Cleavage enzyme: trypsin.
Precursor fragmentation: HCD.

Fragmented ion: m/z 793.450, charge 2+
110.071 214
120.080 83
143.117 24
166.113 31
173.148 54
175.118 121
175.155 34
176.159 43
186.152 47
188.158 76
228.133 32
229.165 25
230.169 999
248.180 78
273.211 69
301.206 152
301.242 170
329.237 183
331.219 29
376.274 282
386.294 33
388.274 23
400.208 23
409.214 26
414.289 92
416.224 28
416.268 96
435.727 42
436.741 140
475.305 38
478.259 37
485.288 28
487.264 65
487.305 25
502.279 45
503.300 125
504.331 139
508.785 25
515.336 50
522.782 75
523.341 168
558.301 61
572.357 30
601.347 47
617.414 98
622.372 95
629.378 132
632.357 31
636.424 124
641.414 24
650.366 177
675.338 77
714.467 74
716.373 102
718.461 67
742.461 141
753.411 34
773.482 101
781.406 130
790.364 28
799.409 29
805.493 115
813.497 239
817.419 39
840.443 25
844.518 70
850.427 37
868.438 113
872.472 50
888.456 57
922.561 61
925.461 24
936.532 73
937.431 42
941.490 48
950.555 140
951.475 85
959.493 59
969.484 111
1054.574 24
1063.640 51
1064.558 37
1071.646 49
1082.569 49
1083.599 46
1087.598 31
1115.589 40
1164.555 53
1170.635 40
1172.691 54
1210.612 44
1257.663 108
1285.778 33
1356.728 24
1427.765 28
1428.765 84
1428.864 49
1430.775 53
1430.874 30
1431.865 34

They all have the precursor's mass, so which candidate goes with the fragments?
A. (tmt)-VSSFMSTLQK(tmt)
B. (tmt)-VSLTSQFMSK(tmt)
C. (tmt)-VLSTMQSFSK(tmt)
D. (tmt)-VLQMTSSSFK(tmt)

Option A. How many b and y ions does each candidate match? 17 for A, 6 for B, 4 for C and 5 for D.

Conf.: firm, 99%
Peaks accounted for:
120.080 → imm. F
230.169 → cleaved tag
301.242 → a1
329.237 → b1
376.274 → y1
388.274 → a2
416.268 → b2
475.305 → a3
485.288 → b3-H2O
487.305 → y2-NH3
503.300 → b3
504.331 → y2
617.414 → y3
622.372 → a4
632.357 → b4-H2O
650.366 → b4
718.461 → y4
753.411 → a5
781.406 → b5
805.493 → y5
840.443 → a6
850.427 → b6-H2O
868.438 → b6
936.532 → y6
941.490 → a7
951.475 → b7-H2O
969.484 → b7
1054.574 → a8
1064.558 → b8-H2O
1082.569 → b8
1083.599 → y7
1170.635 → y8
1257.663 → y9